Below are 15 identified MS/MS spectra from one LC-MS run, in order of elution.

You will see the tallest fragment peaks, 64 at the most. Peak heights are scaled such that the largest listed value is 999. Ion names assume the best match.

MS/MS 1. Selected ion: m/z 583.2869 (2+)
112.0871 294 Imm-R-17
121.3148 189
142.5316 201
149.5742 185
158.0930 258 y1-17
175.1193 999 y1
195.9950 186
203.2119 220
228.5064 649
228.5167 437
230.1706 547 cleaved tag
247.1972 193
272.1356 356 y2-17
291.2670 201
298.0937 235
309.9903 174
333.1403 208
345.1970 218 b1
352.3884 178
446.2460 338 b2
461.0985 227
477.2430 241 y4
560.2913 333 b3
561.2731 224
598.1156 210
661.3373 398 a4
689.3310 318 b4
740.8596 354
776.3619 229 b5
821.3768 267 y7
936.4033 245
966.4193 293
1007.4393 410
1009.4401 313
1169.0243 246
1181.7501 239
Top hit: [TMT6plex]-DTNESTNR
P(correct): 99%
Bonds covered: 6 of 7; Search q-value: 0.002; Protein's organism: Saccharomyces cerevisiae; Precursor neutral mass: 1164.559 Da

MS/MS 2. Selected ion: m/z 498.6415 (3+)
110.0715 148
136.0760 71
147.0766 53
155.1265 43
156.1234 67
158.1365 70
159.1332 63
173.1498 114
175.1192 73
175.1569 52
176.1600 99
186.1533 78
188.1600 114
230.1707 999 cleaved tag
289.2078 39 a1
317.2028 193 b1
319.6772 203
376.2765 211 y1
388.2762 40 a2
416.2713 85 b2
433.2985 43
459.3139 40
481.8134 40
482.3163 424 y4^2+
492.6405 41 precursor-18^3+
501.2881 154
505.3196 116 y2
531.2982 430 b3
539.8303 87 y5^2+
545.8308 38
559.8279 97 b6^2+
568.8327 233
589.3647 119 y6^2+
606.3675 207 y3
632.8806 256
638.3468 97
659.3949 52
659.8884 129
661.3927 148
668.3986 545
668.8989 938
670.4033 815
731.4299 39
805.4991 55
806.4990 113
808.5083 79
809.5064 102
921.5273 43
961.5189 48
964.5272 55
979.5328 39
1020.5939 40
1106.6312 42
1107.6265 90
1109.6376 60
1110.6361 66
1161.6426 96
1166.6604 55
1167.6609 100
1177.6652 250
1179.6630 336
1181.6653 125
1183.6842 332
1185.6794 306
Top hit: [TMT6plex]-SVDK[TMT6plex]TEK[TMT6plex]
P(correct): 99%
Bonds covered: 6 of 6; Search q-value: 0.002; Protein's organism: Saccharomyces cerevisiae; Precursor neutral mass: 1492.903 Da

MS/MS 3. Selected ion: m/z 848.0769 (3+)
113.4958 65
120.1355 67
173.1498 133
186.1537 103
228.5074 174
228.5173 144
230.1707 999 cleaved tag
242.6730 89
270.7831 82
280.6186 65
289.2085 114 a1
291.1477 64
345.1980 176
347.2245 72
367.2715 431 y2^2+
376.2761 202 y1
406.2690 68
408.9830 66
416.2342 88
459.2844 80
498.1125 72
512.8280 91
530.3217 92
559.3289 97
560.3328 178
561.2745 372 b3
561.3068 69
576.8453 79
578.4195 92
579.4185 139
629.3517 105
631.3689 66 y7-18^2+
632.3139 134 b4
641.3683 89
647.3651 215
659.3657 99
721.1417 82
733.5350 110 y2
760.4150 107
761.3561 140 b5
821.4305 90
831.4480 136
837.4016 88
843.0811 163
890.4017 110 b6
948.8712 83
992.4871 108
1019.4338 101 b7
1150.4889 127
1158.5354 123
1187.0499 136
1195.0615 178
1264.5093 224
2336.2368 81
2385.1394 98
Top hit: [TMT6plex]-SEDAEEEEDEESSNK[TMT6plex]K[TMT6plex]
P(correct): 90%
Bonds covered: 7 of 15; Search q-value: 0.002; Protein's organism: Saccharomyces cerevisiae; Precursor neutral mass: 2541.209 Da

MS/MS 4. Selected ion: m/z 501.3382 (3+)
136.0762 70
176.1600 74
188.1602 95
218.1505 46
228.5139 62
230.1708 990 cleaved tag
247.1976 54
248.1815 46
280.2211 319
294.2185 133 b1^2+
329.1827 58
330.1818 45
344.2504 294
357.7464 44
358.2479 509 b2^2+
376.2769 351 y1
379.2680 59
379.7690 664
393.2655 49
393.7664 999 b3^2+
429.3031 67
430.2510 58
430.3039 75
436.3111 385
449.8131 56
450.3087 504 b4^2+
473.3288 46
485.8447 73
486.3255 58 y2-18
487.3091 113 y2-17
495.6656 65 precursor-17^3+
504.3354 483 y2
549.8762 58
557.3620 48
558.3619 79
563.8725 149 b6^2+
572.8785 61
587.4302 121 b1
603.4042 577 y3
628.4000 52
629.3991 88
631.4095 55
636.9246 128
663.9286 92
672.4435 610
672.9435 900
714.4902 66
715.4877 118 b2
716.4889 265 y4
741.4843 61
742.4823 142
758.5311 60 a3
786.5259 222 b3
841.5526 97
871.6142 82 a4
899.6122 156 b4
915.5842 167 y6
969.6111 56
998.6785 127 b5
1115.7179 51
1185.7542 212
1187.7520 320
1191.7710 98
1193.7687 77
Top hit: [TMT6plex]-K[TMT6plex]QAIVQK[TMT6plex]
P(correct): 99%
Bonds covered: 6 of 6; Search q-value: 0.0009; Precursor neutral mass: 1500.993 Da

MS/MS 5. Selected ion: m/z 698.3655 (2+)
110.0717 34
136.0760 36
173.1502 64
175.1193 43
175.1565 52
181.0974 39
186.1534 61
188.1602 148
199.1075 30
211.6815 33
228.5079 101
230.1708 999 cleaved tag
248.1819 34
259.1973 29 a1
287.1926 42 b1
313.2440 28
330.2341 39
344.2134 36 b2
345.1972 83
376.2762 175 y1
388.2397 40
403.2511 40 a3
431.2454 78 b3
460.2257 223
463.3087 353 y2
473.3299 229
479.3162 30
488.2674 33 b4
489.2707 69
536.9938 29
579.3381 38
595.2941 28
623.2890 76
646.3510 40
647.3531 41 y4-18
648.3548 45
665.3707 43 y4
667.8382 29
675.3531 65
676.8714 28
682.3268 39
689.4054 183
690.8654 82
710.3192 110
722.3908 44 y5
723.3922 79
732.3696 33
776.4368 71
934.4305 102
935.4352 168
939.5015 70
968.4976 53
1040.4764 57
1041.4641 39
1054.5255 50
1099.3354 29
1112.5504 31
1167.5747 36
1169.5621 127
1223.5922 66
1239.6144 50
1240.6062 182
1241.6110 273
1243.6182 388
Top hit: [TMT6plex]-GGSGWGSDSK[TMT6plex]
P(correct): 99%
Bonds covered: 8 of 9; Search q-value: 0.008; Protein's organism: Saccharomyces cerevisiae; Precursor neutral mass: 1394.716 Da

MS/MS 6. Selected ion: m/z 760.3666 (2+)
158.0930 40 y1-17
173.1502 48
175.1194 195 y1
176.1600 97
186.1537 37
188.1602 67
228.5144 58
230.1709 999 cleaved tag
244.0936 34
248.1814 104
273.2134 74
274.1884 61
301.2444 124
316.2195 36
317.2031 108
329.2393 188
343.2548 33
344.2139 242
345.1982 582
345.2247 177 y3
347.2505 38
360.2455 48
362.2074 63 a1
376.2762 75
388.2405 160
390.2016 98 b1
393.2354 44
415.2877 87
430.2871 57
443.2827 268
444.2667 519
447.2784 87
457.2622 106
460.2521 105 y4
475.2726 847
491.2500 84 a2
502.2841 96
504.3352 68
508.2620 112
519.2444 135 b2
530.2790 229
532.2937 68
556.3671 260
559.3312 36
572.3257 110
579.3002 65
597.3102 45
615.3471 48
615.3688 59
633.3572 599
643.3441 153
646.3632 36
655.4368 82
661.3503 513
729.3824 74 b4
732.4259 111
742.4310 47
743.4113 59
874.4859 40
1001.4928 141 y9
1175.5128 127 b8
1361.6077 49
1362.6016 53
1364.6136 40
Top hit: [TMT6plex]-C[Carbamidomethyl]EPLSEDDVAR
P(correct): 90%
Bonds covered: 6 of 10; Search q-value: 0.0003; Precursor neutral mass: 1518.719 Da

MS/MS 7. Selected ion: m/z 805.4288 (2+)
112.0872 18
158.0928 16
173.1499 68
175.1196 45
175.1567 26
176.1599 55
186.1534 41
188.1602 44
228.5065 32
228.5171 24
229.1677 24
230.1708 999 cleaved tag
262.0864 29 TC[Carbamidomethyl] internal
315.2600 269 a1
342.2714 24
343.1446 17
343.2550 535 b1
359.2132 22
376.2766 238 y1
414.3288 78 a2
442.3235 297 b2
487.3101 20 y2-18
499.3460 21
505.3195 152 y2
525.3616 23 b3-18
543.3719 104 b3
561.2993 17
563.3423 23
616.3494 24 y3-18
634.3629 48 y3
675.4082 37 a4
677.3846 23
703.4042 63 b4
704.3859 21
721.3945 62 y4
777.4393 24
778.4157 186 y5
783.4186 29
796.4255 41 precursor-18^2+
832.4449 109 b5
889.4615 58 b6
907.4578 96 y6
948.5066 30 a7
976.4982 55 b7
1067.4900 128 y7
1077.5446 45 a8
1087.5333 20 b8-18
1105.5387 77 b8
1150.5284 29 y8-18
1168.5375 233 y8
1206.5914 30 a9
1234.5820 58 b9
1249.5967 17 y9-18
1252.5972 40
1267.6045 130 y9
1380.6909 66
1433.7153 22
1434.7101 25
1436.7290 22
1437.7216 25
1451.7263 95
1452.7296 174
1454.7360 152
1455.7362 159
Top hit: [TMT6plex]-LVTC[Carbamidomethyl]EGSEEK[TMT6plex]
P(correct): 99%
Bonds covered: 9 of 9; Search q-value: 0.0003; Protein's organism: Saccharomyces cerevisiae; Precursor neutral mass: 1608.843 Da

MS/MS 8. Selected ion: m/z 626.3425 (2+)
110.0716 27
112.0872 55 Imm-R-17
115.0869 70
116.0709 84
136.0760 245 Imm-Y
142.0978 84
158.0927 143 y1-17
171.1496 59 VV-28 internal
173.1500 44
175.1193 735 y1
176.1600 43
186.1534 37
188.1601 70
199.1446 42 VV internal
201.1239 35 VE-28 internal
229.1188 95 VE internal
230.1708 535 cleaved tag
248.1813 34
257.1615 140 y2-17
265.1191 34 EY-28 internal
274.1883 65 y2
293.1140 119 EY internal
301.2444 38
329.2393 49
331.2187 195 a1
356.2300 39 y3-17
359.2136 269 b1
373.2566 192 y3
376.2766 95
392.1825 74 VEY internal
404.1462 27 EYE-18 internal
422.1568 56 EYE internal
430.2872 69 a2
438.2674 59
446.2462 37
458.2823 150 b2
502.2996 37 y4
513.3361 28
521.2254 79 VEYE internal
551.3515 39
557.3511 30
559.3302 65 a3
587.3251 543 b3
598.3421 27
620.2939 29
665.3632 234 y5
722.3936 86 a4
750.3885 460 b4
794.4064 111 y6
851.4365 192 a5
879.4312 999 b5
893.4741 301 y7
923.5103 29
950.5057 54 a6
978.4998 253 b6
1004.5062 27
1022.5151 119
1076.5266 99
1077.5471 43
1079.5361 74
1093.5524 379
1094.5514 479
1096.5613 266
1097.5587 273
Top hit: [TMT6plex]-EVEYEVVR
P(correct): 99%
Bonds covered: 7 of 7; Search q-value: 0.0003; Precursor neutral mass: 1250.670 Da

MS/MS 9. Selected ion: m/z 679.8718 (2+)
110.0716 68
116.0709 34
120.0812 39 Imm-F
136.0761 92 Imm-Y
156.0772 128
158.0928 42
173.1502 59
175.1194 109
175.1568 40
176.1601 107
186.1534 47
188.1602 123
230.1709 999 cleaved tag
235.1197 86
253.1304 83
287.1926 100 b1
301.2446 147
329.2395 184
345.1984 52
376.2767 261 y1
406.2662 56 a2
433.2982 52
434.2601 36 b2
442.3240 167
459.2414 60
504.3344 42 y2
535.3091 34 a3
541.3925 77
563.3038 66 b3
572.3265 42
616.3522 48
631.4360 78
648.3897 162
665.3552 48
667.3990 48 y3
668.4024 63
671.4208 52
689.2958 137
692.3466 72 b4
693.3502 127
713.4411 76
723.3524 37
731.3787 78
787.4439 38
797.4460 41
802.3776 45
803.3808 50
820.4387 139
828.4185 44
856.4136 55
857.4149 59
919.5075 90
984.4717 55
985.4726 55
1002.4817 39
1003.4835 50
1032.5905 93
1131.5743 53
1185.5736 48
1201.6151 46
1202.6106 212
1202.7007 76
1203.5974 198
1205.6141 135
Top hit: [TMT6plex]-GFEEYQK[TMT6plex]
P(correct): 90%
Bonds covered: 6 of 6; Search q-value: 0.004; Protein's organism: Saccharomyces cerevisiae; Precursor neutral mass: 1357.729 Da

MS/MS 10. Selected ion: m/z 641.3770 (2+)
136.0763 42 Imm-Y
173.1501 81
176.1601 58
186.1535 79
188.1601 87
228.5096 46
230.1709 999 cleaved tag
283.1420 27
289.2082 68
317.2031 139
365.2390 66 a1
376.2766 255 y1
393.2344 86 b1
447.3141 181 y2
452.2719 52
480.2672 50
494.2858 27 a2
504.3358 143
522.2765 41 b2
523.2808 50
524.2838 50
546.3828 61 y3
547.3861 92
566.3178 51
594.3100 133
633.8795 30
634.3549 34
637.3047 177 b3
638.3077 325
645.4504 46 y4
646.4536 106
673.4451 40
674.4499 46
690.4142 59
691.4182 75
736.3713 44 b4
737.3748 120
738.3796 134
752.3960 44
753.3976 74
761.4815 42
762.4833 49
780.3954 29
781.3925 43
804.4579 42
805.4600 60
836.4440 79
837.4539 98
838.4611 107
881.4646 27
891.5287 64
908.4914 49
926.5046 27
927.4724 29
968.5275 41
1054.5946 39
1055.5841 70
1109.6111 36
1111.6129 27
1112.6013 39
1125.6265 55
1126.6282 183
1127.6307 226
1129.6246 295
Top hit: [TMT6plex]-YEDVVAK[TMT6plex]
P(correct): 99%
Bonds covered: 6 of 6; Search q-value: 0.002; Precursor neutral mass: 1280.739 Da

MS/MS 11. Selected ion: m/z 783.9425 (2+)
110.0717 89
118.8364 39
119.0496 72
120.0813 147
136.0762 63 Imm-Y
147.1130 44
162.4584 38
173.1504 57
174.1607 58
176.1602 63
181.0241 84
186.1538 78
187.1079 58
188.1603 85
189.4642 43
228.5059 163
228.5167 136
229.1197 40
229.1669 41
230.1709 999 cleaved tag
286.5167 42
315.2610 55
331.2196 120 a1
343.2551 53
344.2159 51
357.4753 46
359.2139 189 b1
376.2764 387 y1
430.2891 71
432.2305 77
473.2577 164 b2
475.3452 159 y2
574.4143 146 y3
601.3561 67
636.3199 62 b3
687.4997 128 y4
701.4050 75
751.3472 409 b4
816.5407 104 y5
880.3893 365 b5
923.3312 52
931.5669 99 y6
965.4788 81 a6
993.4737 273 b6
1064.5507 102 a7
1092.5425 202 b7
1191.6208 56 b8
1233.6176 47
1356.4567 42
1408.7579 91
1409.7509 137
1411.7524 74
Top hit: [TMT6plex]-ENYDELVVK[TMT6plex]
P(correct): 99%
Bonds covered: 8 of 8; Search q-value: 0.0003; Protein's organism: Saccharomyces cerevisiae; Precursor neutral mass: 1565.870 Da

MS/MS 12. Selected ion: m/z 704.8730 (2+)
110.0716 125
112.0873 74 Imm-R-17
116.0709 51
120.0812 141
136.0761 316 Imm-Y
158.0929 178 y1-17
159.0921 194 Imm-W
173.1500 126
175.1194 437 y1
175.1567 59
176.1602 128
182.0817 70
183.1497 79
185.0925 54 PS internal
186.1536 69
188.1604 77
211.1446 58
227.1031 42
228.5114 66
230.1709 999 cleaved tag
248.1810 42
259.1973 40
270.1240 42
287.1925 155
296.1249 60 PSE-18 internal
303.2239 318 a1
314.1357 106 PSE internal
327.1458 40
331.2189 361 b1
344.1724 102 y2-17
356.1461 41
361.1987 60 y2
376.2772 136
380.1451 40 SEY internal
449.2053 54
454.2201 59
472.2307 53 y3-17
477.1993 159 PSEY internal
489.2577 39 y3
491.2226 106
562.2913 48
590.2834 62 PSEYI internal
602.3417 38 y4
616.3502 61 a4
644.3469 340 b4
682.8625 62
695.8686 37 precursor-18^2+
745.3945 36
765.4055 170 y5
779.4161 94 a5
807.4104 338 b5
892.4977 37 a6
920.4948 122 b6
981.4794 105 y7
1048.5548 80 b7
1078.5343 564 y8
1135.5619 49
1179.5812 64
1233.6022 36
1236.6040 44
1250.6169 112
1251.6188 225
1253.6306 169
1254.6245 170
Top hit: [TMT6plex]-TPSEYIQWR
P(correct): 99%
Bonds covered: 7 of 8; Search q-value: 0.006; Precursor neutral mass: 1407.731 Da

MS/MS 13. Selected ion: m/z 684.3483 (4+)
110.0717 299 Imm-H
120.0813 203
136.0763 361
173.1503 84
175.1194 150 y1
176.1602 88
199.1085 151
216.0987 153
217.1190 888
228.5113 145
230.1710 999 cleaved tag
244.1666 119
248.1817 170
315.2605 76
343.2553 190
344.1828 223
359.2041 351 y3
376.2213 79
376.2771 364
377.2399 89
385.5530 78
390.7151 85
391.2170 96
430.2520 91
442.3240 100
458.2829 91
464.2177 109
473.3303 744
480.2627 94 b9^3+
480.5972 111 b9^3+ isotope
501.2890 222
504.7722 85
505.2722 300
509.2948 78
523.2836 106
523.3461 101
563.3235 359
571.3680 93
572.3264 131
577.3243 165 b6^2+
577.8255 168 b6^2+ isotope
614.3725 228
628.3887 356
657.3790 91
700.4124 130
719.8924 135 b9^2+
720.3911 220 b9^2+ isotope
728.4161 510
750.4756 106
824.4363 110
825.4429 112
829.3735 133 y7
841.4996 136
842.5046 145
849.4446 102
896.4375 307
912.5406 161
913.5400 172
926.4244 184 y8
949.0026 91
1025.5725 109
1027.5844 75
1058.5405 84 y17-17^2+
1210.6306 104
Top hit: [TMT6plex]-EQDK[TMT6plex]GHIGDQELPPEEDPSR
P(correct): 90%
Bonds covered: 6 of 19; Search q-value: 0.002; Protein's organism: Saccharomyces cerevisiae; Precursor neutral mass: 2733.364 Da

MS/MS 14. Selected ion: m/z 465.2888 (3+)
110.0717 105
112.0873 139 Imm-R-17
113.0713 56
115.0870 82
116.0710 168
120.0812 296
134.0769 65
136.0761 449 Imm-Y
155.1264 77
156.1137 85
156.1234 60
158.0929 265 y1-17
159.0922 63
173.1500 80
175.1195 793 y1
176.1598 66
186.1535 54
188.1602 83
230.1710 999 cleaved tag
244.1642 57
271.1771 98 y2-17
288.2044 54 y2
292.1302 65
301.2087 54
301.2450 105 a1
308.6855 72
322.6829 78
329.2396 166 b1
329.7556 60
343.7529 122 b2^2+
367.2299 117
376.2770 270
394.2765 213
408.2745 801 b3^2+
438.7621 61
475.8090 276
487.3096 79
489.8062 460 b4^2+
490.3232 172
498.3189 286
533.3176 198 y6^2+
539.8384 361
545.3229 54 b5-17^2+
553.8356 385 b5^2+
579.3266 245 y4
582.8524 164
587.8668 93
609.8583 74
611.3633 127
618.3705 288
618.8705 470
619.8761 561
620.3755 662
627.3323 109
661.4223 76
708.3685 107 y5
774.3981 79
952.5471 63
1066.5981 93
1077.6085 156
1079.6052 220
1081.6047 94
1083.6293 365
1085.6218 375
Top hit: [TMT6plex]-VK[TMT6plex]EYQLR
P(correct): 99%
Bonds covered: 6 of 6; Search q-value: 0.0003; Precursor neutral mass: 1392.845 Da

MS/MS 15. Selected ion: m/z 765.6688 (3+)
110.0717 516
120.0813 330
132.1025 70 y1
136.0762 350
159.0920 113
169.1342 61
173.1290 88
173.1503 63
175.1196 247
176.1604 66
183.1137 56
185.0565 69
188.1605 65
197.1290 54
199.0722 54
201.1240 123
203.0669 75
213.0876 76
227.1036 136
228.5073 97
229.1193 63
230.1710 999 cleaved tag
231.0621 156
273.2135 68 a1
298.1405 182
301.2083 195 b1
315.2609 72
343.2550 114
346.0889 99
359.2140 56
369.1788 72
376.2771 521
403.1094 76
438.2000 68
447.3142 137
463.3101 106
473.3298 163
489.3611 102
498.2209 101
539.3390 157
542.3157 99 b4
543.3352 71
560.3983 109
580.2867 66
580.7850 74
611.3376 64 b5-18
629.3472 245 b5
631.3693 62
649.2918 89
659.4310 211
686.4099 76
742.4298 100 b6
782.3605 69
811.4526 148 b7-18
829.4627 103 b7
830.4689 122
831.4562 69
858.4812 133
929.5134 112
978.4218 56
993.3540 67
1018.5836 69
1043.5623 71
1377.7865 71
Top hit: [TMT6plex]-APGSSLSIGDDDIDDDDDMI
P(correct): 90%
Bonds covered: 6 of 19; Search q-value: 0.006; Protein's organism: Saccharomyces cerevisiae; Precursor neutral mass: 2293.985 Da

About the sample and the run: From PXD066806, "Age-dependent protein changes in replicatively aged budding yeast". The sample comes from Saccharomyces cerevisiae. Sample details: strain: BY4743 (diploid); material: isolated nuclei. enzyme=trypsin. Instrument | Q Exactive.